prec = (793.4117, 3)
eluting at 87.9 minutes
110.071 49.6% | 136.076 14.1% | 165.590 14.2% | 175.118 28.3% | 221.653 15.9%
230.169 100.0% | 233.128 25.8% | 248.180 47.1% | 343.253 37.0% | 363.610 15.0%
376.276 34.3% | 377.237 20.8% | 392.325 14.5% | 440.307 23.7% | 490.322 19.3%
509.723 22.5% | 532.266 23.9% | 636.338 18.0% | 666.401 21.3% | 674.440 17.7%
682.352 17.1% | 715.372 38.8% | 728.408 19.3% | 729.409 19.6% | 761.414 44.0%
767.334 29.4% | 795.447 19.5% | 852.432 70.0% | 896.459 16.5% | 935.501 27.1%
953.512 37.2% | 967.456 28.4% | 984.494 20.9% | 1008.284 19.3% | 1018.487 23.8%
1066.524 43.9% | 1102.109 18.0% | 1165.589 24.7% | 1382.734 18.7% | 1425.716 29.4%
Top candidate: (+229.16)-LPPEEASPYVVDHGESGPLR
Probability correct: 0.99
Other possibilities: none found
Mods: a TMT 6/10/11-plex tag on the N-terminus | Chemical formula: C103[13C]4H165N26[15N]O34 | Mass error: +0.7 ppm | Intensity explained: 55% | Bond coverage: 11 of 19 | Protein match: SEC24 homolog C, COPII coat complex component (SEC24C, A0ABI7ZV11) | Residues: 430-449 | Observed mass: 2377.213 Da | Residues the ladder does not order: P3-E4, A6-S7, P8-Y9, G14-L19
What each peak is: 110.071 -> imm H, 136.076 -> imm Y, 175.118 -> y1, 230.169 -> tag ion, 343.253 -> b1, 440.307 -> b2, 666.401 -> b4, 715.372 -> y7, 795.447 -> b5, 852.432 -> y8, 935.501 -> b7-18, 953.512 -> b7, 967.456 -> y9, 1018.487 -> y19(2+), 1066.524 -> y10, 1165.589 -> y11, 1425.716 -> y13

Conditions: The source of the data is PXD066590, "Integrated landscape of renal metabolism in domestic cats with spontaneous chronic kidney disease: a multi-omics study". This sample is of Felis catus origin. Conditions of this sample: material: kidney cortex. The digesting enzyme was trypsin. Instrument for these spectra: Orbitrap Fusion Lumos.